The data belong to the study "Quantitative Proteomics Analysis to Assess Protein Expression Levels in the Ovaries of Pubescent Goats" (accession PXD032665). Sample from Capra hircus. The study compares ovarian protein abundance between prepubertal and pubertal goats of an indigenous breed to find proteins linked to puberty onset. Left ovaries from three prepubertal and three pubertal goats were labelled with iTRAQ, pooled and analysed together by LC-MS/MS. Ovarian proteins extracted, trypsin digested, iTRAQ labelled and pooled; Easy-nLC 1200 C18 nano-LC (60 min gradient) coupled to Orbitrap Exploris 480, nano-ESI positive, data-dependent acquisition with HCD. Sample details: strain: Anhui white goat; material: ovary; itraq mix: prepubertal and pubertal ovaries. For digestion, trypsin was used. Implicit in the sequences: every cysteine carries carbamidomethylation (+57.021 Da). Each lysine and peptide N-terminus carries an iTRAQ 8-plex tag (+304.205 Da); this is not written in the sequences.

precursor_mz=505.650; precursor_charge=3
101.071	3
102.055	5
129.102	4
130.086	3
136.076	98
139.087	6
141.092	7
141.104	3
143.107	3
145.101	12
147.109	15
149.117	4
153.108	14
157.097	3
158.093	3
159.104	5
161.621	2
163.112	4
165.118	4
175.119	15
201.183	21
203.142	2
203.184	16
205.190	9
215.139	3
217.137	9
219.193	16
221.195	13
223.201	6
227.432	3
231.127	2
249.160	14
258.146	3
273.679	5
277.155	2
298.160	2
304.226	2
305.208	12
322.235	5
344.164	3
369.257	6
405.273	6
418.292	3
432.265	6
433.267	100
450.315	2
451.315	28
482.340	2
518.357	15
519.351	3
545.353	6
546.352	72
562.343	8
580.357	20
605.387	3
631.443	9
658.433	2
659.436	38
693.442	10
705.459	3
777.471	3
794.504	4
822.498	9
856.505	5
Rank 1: QLLYLEK
ID confidence: firm
Also possible: none found
PTMs: only the fixed ones | Formula: C57[13C]14H119N15[15N]2O18 | Intensity explained: 63% | Backbone bonds with an ion: 6 of 6 | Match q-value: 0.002 | Measured neutral mass: 1513.928 Da | Order not fixed by the main ion series: none
Peak assignments: b1 = 433.267, imm Y = 136.076, b2 = 546.352, b3 = 659.436, y1 = 451.315, y2 = 580.357, a2 = 518.357, int. LY-CO = 249.160, whole tag = 305.208, y3 = 693.442, a3 = 631.443, b4 = 822.498, y2-H2O = 562.343, a1 = 405.273, y4 = 856.505, imm E = 102.055, a4 = 794.504, imm Q = 101.071, int. LY = 277.155